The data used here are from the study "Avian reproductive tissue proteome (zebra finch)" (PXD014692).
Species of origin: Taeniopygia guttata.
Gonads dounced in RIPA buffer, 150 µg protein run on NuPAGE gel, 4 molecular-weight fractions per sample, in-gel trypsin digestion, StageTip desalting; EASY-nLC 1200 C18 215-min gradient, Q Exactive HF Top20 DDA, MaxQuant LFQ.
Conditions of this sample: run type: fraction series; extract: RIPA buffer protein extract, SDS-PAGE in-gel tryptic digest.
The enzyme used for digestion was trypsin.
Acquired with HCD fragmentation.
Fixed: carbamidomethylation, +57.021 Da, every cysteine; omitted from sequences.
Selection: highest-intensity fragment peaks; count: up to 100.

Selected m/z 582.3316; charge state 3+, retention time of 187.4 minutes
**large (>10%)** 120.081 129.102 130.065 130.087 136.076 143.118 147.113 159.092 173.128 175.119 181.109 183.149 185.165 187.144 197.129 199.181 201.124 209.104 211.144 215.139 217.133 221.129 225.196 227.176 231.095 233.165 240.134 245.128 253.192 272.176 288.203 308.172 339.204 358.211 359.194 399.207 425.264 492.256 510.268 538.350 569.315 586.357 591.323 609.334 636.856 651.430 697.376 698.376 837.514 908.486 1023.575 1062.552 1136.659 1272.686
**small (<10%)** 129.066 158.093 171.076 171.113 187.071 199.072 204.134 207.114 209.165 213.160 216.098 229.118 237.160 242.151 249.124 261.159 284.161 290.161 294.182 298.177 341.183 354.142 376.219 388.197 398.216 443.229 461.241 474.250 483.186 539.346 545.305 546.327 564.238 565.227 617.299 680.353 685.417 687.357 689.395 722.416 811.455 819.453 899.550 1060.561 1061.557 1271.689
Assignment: HAVTTVIGEWLLHLR, probability 0.99
Formula: C81H129N23O20
Mass error: -3.1 ppm
Intensity explained: 27%
Order not fixed by the main ion series: H1-A2, G8-E9
Peak labels: 175.119 y1; 288.203 y2; 425.264 y3; 538.350 y4; 651.430 y5; 837.514 y6; 1023.575 y8; 1136.659 y9; 209.104 b2; 308.172 b3; 510.268 b5; 609.334 b6; 722.416 b7; 908.486 b9; 158.093 y1-17; 290.161 b3-18; 492.256 b5-18; 591.323 b6-18; 181.109 a2; 159.092 imm. W
Probable second peptide in the scan: LPFIPLSYIQGLSHR (3+), giving 211.144 b2; 358.211 b3; 399.207 y3; 569.315 y5; 697.376 y6; 1060.561 y9